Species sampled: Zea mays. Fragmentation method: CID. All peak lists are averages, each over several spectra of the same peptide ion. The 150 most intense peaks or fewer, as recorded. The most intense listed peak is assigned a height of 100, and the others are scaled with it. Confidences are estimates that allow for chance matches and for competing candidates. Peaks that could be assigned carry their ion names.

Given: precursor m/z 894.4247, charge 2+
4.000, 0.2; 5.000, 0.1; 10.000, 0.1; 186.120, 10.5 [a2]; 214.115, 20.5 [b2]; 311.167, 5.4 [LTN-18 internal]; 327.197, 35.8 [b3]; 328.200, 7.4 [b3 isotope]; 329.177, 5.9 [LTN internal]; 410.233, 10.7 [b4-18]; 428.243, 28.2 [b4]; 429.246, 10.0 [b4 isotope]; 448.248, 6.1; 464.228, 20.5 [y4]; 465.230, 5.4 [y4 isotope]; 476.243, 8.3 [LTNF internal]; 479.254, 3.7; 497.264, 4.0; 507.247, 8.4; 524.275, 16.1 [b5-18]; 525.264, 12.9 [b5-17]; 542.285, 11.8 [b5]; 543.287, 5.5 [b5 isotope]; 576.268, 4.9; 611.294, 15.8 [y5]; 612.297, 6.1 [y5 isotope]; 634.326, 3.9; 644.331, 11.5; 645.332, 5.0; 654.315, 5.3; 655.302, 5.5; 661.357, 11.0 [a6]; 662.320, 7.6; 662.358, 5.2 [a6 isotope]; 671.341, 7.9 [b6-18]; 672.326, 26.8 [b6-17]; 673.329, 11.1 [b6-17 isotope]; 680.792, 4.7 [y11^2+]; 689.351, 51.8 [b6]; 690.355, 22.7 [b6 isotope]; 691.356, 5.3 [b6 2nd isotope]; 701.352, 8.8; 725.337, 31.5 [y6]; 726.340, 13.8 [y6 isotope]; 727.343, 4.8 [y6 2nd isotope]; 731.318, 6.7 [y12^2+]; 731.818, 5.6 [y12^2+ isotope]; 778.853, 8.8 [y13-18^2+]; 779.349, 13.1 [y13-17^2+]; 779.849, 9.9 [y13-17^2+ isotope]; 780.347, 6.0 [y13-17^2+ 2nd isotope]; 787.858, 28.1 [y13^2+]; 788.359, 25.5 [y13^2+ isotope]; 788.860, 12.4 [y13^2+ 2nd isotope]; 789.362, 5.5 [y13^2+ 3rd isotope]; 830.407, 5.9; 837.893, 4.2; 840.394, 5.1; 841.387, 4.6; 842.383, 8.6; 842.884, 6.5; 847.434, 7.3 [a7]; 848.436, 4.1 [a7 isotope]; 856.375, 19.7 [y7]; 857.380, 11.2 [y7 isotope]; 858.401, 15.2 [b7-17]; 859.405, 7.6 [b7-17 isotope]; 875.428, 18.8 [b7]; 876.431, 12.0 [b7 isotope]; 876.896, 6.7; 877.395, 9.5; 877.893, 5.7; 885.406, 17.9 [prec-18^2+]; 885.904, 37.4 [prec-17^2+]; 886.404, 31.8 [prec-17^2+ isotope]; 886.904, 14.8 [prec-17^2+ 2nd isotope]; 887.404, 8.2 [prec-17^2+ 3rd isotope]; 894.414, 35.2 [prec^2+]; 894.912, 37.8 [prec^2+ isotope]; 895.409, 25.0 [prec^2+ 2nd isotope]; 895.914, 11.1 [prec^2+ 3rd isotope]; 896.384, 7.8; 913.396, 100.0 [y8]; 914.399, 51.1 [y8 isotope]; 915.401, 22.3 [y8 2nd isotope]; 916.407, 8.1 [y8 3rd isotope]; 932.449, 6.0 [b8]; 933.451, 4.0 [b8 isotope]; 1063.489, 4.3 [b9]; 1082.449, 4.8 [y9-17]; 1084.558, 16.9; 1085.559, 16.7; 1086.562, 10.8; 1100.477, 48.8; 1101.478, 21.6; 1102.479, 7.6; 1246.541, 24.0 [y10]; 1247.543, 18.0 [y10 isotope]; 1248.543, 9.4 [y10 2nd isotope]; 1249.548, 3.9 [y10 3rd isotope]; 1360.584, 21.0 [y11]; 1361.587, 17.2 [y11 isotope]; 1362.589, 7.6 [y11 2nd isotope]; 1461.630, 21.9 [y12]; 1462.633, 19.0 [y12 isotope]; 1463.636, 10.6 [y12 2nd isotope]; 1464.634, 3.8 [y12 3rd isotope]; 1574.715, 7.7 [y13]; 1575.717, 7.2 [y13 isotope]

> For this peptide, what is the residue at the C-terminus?
That is lysine (K).

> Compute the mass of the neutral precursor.
The value is 1786.835 Da, the product of (m/z − 1.00728) and 2.

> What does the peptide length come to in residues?
15 residues.

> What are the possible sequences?
* NVLTNFWGMNFTTDK | 0.99

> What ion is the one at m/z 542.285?
Identity of m/z 542.285: b5 - the first 5 residues (NVLTN), charge 1+.

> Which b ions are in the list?
b2, b3, b4, b5, b6, b7, b8 and b9.

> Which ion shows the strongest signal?
It is y8 at m/z 913.396: the last 8 residues (GMNFTTDK), charge 1+.